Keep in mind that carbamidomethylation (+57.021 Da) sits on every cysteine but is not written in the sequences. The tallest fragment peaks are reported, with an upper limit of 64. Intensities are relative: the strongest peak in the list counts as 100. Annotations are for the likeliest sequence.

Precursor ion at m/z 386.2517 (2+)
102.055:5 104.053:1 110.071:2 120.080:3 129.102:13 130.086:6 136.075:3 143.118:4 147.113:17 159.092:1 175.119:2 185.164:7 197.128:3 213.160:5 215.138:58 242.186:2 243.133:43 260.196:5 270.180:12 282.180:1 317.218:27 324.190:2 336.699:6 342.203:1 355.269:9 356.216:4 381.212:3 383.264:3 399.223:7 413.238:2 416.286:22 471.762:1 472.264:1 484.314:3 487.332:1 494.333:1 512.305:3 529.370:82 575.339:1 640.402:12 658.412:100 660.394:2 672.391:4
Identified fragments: immonium E (102.055), y1-H2O (129.102), y1-NH3 (130.086), y1 (147.113), internal LV-CO (185.164), internal LV (213.160), a2 (215.138), y2-H2O (242.186), b2 (243.133), y2 (260.196), internal LVG (270.180), y3 (317.218), internal ELV-H2O (324.190), internal ELV (342.203), b3 (356.216), internal LVGI (383.264), internal ELVG (399.223), y4 (416.286), a5 (484.314), b5 (512.305), y5 (529.370), y6-H2O (640.402), y6 (658.412)
Sequences that fit:
- IELVGIK (prob. 0.50)
- IELVGLK (prob. 0.50)
Neutral mass: 770.489 Da

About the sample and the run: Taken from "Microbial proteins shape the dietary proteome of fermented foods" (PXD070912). The digest was prepared with trypsin. Run on Orbitrap Exploris 480, fragmented with HCD.